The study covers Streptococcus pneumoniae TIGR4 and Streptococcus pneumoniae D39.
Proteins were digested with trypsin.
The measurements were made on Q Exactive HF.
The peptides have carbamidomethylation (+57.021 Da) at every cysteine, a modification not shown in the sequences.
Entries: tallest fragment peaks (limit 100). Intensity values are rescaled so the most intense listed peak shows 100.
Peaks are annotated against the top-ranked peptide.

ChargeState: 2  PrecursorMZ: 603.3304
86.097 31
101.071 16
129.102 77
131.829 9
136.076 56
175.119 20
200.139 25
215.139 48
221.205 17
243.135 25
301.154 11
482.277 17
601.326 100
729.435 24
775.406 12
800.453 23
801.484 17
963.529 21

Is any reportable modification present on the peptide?
None.

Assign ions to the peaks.
175.119 (y(1)), 601.326 (y(5)), 729.435 (y(6)), 800.453 (y(7)), 963.529 (y(8)), 243.135 (b(2)), 215.139 (a(2)), 200.139 (int AK), 86.097 (Imm-L/I), 136.076 (Imm-Y)

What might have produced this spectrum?
ELYAKPLSER
ID confidence: 0.99